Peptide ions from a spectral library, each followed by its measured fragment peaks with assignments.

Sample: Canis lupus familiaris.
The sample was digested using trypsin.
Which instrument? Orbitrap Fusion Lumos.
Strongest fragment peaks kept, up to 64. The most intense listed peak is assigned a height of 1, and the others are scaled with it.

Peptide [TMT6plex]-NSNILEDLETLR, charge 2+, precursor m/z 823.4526
103.0452	0.05
107.9288	0.07
110.3666	0.05
114.7404	0.06
120.3729	0.07
158.1163	0.08
158.4894	0.06
175.1185	0.42 y1
178.8960	0.08
187.1440	0.12 internal TL-CO
215.1382	0.12 internal TL
230.1697	0.32 whole tag
243.1337	0.09 internal LE
256.4173	0.09
263.4091	0.09
271.1769	0.13 y2-NH3
316.2173	0.09 a1
322.0143	0.10
344.2122	0.36 b1
358.1603	0.17 internal LED
385.2361	0.10
389.2508	0.29 y3
431.2448	0.12 b2
545.2874	0.51 b3
630.3778	0.25 a4
631.3777	1.00 y5
658.3728	0.54 b4
666.6808	0.10
726.2530	0.10
746.4037	0.15 y6
762.8519	0.09
771.4534	0.23 b5
801.4519	0.10
814.4563	0.11
814.9399	0.31 prec-NH3^2+
875.4432	0.15 y7
900.4971	0.17 b6
988.5308	0.25 y8
1015.5264	0.92 b7
1075.2448	0.11
1128.6027	0.17 b8
1161.3845	0.11
1257.6595	0.23 b9
1302.6858	0.28 y11
1416.7378	0.16
1487.7720	0.14
1488.7698	0.29
1491.7775	0.76
Confidence in the match: 0.99

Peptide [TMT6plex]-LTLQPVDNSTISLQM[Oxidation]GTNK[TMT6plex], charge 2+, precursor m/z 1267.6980
100.8611	0.03
101.0704	0.04 imm. Q
103.8144	0.03
104.3462	0.03
106.7293	0.03
115.4847	0.03
148.1628	0.04
150.0511	0.04
152.0609	0.05
171.7097	0.05
186.1527	0.05
227.9100	0.04
230.1699	0.69 whole tag
234.2852	0.04
301.5581	0.05
315.2591	0.21 a1
343.2537	0.35 b1
376.2755	0.23 y1
400.2756	0.06
416.3074	0.08 a2
444.3018	0.56 b2
490.3186	0.22 y2
500.6201	0.06
513.3600	0.07
529.3903	0.15 a3
539.3760	0.09 b3-H2O
557.3856	0.47 b3
574.4109	0.14
596.2665	0.06
648.3882	0.29 y4
657.4503	0.23 a4
685.4452	1.00 b4
731.4270	0.23 y5-CH4SO
739.4710	0.05
782.5028	0.06 b5
842.4623	0.06
859.4876	0.18 y6-CH4SO
972.5660	0.11 y7-CH4SO
996.5914	0.17 b7
1059.5992	0.16 y8-CH4SO
1173.6862	0.07
1227.6859	0.12
1236.2040	0.41
1474.7905	0.07
1785.9537	0.10 y15-CH4SO
1833.7910	0.06
Confidence in the match: 0.99